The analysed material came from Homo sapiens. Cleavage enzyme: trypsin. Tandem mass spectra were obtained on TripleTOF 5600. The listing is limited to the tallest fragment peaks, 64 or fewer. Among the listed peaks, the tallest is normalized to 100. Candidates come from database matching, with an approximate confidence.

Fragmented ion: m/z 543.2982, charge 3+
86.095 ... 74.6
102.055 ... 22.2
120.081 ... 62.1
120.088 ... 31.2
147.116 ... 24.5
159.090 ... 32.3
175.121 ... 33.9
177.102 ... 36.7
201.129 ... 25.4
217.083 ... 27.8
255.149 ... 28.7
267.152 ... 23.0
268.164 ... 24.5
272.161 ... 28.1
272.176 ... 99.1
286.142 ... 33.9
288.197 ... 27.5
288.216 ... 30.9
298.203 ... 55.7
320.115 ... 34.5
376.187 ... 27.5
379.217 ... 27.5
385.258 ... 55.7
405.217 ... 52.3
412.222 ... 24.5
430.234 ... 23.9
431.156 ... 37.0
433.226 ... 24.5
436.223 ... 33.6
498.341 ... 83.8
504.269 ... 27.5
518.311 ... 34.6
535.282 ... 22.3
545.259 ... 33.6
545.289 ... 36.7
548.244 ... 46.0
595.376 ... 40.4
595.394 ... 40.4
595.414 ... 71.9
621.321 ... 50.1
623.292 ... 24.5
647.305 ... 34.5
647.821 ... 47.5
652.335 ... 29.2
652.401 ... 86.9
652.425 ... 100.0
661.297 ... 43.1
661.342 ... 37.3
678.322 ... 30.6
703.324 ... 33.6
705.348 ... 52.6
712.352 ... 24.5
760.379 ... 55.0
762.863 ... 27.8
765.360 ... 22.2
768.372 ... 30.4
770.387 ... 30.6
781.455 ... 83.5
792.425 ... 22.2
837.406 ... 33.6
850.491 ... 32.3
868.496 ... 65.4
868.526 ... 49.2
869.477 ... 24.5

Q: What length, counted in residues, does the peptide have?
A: Residues: 15.

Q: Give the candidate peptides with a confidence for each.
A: IGDFIDVSEGPLIPR (confident)

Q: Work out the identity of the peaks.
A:
* 86.095 = imm. L/I
* 102.055 = imm. E
* 120.081 = imm. F
* 175.121 = y1
* 255.149 = y2-NH3
* 272.176 = y2
* 286.142 = b3
* 298.203 = y5++
* 376.187 = int(DFI)
* 385.258 = y3
* 498.341 = y4
* 595.394 = y5
* 652.425 = y6
* 760.379 = b7
* 781.455 = y7
* 850.491 = y8-H2O
* 868.496 = y8

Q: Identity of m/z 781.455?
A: m/z 781.455 is identified as y7, representing the last 7 residues (EGPLIPR), charge 1+.